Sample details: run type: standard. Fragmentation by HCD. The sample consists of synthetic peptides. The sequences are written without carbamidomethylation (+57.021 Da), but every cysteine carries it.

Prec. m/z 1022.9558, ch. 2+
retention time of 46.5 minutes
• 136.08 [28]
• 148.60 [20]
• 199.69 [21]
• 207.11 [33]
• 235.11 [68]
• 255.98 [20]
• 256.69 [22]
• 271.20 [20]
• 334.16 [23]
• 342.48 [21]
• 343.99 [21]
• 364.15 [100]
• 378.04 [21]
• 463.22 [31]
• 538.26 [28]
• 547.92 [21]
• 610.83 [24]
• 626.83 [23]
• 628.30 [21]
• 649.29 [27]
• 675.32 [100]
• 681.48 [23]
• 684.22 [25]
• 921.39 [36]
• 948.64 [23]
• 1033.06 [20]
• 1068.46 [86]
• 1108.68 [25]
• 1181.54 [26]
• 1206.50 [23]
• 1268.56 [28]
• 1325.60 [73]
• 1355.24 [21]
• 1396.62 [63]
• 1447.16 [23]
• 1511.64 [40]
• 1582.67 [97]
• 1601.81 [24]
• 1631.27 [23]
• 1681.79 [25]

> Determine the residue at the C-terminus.
R, arginine.

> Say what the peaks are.
- 675.32: y(5)
- 364.15: b(3)
- 1582.67: y(14)
- 1068.46: y(8)
- 1325.60: y(11)
- 235.11: b(2)
- 1396.62: y(12)
- 1511.64: y(13)
- 921.39: y(7)
- 207.11: a(2)
- 463.22: b(4)
- 538.26: y(4)
- 136.08: imm. Y
- 1268.56: y(10)
- 649.29: b(6)
- 1181.54: y(9)
- 1681.79: y(15)

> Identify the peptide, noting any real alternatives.
* YAEVADAGSIFMDHFTDR - confident

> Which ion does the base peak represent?
The ion y(5) accounts for m/z 675.32: the last 5 residues (HFTDR), charge 1+.

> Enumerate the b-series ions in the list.
b2, b3, b4 and b6.